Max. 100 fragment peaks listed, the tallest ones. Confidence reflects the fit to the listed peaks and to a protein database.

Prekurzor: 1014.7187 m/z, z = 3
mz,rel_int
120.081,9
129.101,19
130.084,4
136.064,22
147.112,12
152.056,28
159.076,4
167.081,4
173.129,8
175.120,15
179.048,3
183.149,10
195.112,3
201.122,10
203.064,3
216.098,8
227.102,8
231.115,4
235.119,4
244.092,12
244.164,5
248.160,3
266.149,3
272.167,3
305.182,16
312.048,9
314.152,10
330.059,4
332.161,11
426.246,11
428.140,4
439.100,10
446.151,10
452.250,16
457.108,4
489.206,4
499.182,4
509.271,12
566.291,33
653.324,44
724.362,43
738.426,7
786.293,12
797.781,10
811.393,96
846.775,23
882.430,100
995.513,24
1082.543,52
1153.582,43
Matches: {"DSQDAS[+79.9663]AEQS[+79.9663]DHDDEVASLASASGGFGTK": "95%"}
Theoretical neutral mass: 3041.1449 Da
Cleavages seen: 15 of 28
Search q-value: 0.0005
Protein's organism: Homo sapiens
Interpreted peaks: F immonium 120.08, y1-H2O 129.10, y1 147.11, internal AS 159.08, internal SL-CO 173.13, internal SL 201.12, b2 203.06, internal SQ 216.10, internal QD 244.09, y2 248.16, y3 305.18, b4-H2O 428.14, b4 446.15, y4 452.25, b5-H2O 499.18, y5 509.27, y6 566.29, y7 653.32, y8 724.36, b8-H3PO4 786.29, y9 811.39, y10 882.43, y11 995.51, y12 1082.54, y13 1153.58

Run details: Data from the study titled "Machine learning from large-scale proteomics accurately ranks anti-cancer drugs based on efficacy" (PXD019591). The sample was prepared from Homo sapiens. Recorded for this sample: material: cancer cell line. The digestion used trypsin. Mass spectrometer: Q Exactive Plus.